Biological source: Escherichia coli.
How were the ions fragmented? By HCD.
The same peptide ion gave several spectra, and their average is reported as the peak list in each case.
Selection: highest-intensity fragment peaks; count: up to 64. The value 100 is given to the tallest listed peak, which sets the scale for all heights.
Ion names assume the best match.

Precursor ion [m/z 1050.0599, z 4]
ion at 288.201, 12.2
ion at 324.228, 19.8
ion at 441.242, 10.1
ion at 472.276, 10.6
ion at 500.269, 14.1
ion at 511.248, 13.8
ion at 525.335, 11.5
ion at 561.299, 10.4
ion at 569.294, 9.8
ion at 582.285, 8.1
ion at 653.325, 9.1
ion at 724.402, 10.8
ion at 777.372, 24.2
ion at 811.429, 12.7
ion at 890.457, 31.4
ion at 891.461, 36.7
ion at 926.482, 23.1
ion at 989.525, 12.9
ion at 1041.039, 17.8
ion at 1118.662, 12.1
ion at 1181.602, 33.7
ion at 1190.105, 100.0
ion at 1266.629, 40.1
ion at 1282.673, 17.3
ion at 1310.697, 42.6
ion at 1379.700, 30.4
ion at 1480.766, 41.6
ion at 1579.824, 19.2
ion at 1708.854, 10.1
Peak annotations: 561.299 y4, 777.372 y6 +TD, 890.457 y7 +I, 989.525 y8 +V, 1266.629 y10 +NY, 1379.700 y11 +I, 1480.766 y12 +T, 1579.824 y13 +V, 1708.854 y14 +E, 1190.105 y22^2+, 500.269 b5, 1181.602 y22-NH3^2+, 569.294 b6-H2O, 472.276 a5, 324.228 internal PIL
Match: SLEGLSPTN[+0.9840]KPSVPILAIPTTAGTAAEVTINYVITDEEKR
Assignment confidence: 90%
Explained intensity: 63%
Backbone bonds with an ion: 11 of 39
Protein's organism: Escherichia coli
Order not shown by the fragments: S1-L5, S6-I18, P19-A26, N31-Y32, T35-D36, E37-R40